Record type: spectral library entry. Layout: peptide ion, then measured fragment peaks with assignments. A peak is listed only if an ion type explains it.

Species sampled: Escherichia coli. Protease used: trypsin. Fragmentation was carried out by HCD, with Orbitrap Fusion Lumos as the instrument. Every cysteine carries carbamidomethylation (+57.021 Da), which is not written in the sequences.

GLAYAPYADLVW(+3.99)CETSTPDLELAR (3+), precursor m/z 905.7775
> 813.4495 100 [y7]
> 1120.5345 50 [y19 2+]
> 1001.5297 45 [y9]
> 476.2524 44 [b5]
> 242.1507 34 [b3]
> 914.4973 28 [y8]
> 448.2570 26 [a5]
> 1102.5782 25 [y10]
> 407.2282 25 [y7 2+]
> 899.7679 24 [prec-H2O 3+]
> 1111.5302 23 [y19-H2O 2+]
> 1231.6200 21 [y11]
> 1134.5885 20 [b11]
> 1391.6533 20 [y12]
> 405.2147 15 [b4]
> 791.3671 14 [y13 2+]
> 447.1890 14 [int PYAD]
> 175.1196 13 [y1]
> 1156.0527 13 [y20 2+]
> 1581.7247 12 [y13]
> 1035.5172 11 [b10]
> 171.1133 10 [b2]
> 601.3701 9 [y5]
> 560.2737 8 [int PYADL]
Posterior probability: 90%